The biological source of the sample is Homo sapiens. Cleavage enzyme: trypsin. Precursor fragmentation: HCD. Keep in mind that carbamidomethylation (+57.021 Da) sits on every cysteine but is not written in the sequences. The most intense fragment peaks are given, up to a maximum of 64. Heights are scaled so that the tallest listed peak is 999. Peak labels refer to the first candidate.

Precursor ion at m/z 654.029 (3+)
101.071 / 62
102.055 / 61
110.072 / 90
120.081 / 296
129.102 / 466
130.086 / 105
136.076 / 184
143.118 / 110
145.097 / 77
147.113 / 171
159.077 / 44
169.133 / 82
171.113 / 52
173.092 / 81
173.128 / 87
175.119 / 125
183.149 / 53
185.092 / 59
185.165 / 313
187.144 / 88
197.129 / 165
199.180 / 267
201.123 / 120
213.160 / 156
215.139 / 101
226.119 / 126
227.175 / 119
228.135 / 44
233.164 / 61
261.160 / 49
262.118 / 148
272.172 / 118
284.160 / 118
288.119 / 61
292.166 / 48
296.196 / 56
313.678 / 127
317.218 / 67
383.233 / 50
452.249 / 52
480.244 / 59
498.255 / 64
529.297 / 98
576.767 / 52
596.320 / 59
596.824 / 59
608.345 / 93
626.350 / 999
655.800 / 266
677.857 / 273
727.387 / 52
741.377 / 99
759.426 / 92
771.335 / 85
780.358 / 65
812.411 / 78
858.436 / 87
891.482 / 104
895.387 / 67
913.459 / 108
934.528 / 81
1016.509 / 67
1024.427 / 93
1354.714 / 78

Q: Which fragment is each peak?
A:
- y1, 147.11
- y3, 317.22
- y5, 529.30
- y6, 626.35
- y6++, 313.68
- y7, 741.38
- y8, 812.41
- y9, 913.46
- b2, 213.16
- b8, 934.53
- y1-H2O, 129.10
- y1-NH3, 130.09
- y6-H2O, 608.35
- a2, 185.17
- int TAD, 288.12
- int PPDGI, 480.24
- imm(E), 102.06
- imm(Y), 136.08

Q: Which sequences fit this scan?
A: LVYKEVTTLTADPPDGIK (99%)

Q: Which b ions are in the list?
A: b2 and b8.

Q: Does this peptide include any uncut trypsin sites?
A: 1 missed, following K4.

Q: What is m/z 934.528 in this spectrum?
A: m/z 934.528 is b8: the first 8 residues (LVYKEVTT), charge 1+.

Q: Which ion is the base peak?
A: Peak at m/z 626.350, assigned y6: the last 6 residues (PPDGIK), charge 1+.